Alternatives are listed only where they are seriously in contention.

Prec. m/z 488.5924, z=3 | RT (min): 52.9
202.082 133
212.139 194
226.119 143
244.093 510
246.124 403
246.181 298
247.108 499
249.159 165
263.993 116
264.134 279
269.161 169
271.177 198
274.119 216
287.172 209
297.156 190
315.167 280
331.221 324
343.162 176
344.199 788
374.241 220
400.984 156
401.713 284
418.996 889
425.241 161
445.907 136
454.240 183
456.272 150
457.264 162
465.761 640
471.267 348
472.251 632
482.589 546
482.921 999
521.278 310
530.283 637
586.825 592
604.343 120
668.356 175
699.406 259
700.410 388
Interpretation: QYIEKDGALDRR (confidence 99%)
Mods: none; Chemical formula: C62H102N20O21; Calculated mass: 1462.7528 Da; Mass error: +1.7 ppm; Matched intensity: 48%; Backbone bonds with an ion: 7 of 11; Taxon: Chlorobaculum tepidum; Precursor neutral mass: 1462.755 Da
Peak identities: int(DGA) (244.093), a2 (264.134), b2-H2O (274.119), y2 (331.221), y6++ (344.199), y7++ (401.713), y11+++ (445.907), y8++ (465.761), precursor-H2O+++ (482.589), precursor-NH3+++ (482.921), y9-H2O++ (521.278), y9++ (530.283), y10++ (586.825), y11++ (668.356)

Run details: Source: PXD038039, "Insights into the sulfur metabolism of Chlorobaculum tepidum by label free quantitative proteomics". Taxonomy: Chlorobaculum tepidum TLS. Sample conditions: material: whole cell lysate; time: 40 hours post incubation. The peptides result from digestion with trypsin. Fragmentation was carried out by HCD.